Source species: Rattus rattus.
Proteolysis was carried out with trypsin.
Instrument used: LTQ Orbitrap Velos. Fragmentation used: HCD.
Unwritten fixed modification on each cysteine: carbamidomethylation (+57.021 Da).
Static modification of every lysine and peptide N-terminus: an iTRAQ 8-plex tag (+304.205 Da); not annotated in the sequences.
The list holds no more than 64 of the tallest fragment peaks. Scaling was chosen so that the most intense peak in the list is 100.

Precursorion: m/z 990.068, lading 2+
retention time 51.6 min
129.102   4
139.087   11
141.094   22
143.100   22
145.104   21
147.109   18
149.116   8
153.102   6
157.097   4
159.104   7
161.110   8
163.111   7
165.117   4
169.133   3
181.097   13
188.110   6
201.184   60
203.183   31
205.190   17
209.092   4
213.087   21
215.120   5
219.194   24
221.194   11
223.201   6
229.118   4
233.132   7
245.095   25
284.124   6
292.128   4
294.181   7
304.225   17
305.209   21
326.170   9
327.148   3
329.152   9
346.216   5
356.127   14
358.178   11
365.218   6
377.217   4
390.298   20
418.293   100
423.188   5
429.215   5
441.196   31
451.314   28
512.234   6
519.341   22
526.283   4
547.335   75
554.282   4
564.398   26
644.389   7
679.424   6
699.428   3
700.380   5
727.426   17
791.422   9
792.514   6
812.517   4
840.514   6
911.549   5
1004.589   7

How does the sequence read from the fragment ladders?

Since the precursor at m/z 990.068 has charge 2+, its neutral mass is 1978.121 Da.

y series | from C-terminus | start H2O + H+ (19.018):
y1 451.314: +432.296 = K(+304.21)
y2 564.398: +113.084 = L/I
y3 679.424: +115.026 = D
y4 792.514: +113.090 = L/I
y6 1004.589: +212.075 = tentatively D + P, order unknown
Gap between the last y ion and the whole peptide (MH+): 974.54 = a gap of unknown composition

b ions, from the N-terminus, starting at a proton (1.007):
b1 418.293: +417.286 = L/I with the terminal +304.21
b2 547.335: +129.042 = E
b3 644.389: +97.054 = P
b4 791.422: +147.033 = M(+15.99)

Joining the ladders at b 791.422 and y 1004.589: 184.12 = tentatively A + L/I, order unknown

Sequence with mass gaps: LEPM(+15.99)[184.12][212.075]LDLK. Mass does not tell L from I, so L stands for either.

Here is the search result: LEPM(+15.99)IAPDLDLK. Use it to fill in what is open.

Gap 184.12 -> IA (184.121)
Gap 212.075 -> PD (212.080)
Total: 1978.127 Da calculated, 1978.121 Da from the precursor.

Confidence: very high
What each peak is:
451.314 → y(1)
564.398 → y(2)
679.424 → y(3)
792.514 → y(4)
1004.589 → y(6)
418.293 → b(1)
547.335 → b(2)
644.389 → b(3)
791.422 → b(4)
727.426 → b(4)-CH4SO
840.514 → b(5)-CH4SO
911.549 → b(6)-CH4SO
390.298 → a(1)
519.341 → a(2)
284.124 → internal APD
326.170 → internal PDL
358.178 → internal PM(+15.99)I
429.215 → internal PM(+15.99)IA
441.196 → internal PDLD
554.282 → internal PDLDL
305.209 → intact tag